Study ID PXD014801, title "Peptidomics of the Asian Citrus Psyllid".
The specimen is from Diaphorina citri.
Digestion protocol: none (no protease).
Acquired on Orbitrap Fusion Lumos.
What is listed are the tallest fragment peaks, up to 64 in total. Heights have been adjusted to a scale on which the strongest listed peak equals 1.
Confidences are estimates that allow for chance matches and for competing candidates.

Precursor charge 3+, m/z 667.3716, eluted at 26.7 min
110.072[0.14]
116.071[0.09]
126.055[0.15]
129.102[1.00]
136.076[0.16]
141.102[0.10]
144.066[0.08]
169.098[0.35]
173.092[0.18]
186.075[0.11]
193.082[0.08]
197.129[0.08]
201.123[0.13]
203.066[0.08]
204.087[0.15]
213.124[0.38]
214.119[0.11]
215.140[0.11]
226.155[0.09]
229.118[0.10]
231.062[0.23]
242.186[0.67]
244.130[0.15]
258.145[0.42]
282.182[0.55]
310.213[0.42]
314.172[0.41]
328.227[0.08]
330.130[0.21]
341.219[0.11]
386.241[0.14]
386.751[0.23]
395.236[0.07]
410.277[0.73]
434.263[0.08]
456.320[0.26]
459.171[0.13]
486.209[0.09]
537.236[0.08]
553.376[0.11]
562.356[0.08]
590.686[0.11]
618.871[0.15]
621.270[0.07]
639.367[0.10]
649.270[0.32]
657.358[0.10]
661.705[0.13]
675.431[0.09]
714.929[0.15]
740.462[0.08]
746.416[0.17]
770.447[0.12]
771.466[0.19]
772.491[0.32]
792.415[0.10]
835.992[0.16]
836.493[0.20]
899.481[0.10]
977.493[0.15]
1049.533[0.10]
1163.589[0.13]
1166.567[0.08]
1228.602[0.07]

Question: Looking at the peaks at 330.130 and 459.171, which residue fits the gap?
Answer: Gap: 129.041 | Match: glutamate (E) | Residue mass: 129.043

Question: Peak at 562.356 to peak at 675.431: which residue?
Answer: The peaks are 113.075 apart, matching leucine or isoleucine (L/I) with residue mass 113.084.

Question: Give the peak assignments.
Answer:
193.082 y2 +SS
434.263 y4 +KI
562.356 y5 +K
675.431 y6 +L
772.491 y7 +P
386.751 y7²⁺
714.929 y13²⁺
771.466 y14²⁺ +L
835.992 y15²⁺ +E
590.686 y16³⁺ +V
231.062 b2 +DD
330.130 b3 +V
459.171 b4 +E
899.481 b8
1228.602 b11 +EAE
203.066 a2
661.705 precursor-NH3³⁺
836.493 y15²⁺ isotope

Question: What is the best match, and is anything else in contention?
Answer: DDVELAKKEAEPLKKISS
P(correct): 99%